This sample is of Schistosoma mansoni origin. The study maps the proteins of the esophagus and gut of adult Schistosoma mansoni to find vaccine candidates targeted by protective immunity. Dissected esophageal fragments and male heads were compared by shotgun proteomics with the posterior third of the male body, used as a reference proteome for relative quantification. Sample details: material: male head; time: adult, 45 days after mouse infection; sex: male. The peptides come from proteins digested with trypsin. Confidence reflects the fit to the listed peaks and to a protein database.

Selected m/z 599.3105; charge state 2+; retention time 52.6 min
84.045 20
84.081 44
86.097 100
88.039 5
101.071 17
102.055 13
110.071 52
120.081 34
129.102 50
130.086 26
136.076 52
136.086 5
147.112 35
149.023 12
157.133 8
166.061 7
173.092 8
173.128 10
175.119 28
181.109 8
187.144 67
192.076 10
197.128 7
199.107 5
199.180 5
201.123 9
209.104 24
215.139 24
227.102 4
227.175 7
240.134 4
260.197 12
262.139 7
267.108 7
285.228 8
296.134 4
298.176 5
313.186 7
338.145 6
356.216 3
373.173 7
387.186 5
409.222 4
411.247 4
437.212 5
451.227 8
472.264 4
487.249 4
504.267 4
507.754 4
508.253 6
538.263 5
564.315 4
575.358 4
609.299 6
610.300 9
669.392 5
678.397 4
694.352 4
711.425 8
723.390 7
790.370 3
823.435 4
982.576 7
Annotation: imm(E-H2O) (84.045), imm(K-NH3) (84.081), imm(L/I) (86.097), imm(D) (88.039), imm(E) (102.055), imm(H) (110.071), y1-H2O (129.102), y1-NH3 (130.086), y1 (147.112), a2 (181.109), b2 (209.104), y2 (262.139), b3 (296.134), y3-H2O (373.173), int. SALD (387.186), int. HSAL (409.222), y4 (504.267), b7 (694.352)
Assignment: AHSALDVIEDK, 0.99
Modified residues: none
Monoisotopic mass: 1196.6037 Da
Precursor mass error: +2.3 ppm
Explained intensity: 47%
Bonds covered: 5 of 10
Protein match: Trafficking protein particle complex subunit 2-like protein (G4VLM6)
Protein positions: 32-42
Taxon: Schistosoma mansoni
Precursor neutral mass: 1196.606 Da